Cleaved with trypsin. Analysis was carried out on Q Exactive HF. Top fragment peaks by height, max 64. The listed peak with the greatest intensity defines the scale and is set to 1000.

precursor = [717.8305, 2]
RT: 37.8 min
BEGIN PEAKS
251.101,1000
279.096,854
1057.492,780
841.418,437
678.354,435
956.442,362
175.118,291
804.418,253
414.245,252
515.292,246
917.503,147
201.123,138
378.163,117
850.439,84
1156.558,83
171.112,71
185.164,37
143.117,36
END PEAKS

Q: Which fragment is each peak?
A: 175.118 -> y1, 201.123 -> internal VT, 251.101 -> a2, 279.096 -> b2, 378.163 -> b3, 414.245 -> y4, 515.292 -> y5, 678.354 -> y6, 841.418 -> y7, 956.442 -> y8, 1057.492 -> y9, 1156.558 -> y10

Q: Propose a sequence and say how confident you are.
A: DYVTDYYTPAAR (prob. 99%)

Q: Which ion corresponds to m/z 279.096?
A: m/z 279.096 represents b2, namely the first 2 residues (DY), charge 1+.

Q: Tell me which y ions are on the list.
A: y1, y4, y5, y6, y7, y8, y9 and y10.

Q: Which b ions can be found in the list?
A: b2 and b3.

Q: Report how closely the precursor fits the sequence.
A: The error is +0.1 ppm relative to the theoretical m/z of 717.8304.